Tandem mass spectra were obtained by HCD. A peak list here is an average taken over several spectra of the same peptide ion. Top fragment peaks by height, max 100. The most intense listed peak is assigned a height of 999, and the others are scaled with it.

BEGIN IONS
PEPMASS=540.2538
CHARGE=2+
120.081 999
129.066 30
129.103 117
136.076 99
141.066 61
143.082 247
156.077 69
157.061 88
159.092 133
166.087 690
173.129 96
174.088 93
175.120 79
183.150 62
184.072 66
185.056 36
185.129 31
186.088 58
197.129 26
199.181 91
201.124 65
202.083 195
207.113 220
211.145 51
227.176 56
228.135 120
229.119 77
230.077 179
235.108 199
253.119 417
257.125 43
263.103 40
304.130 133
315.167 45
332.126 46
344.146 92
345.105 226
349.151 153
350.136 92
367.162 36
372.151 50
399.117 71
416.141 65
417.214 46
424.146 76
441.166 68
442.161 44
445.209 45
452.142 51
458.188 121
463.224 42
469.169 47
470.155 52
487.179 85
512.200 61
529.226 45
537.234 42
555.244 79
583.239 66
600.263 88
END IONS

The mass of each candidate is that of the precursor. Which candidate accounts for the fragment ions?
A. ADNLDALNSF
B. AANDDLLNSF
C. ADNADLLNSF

B, peptide AANDDLLNSF. Matched b and y ions per candidate: 5 for A, 8 for B and 6 for C.

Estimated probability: 99%
Peak annotations: F immonium = 120.081, y1 = 166.087, y2 = 253.119, b2 = 143.082, int(NDD) = 345.105, y2-H2O = 235.108, int(NS) = 202.083, int(ND) = 230.077, y3-H2O = 349.151, int(NDDL) = 458.188, int(LN) = 228.135, int(NS-CO) = 174.088, y3-NH3 = 350.136, int(DDL) = 344.146, int(LL-CO) = 199.181, b6 = 600.263, b5 = 487.179, int(DL) = 229.119, int(NS-H2O) = 184.072, b6-NH3 = 583.239, int(DL-CO) = 201.124, int(ANDD) = 416.141, int(AN) = 186.088, int(LL) = 227.176, b5-NH3 = 470.155, b4 = 372.151, b5-H2O = 469.169, int(LNS) = 315.167, b3 = 257.125, y4-NH3 = 463.224, y3 = 367.162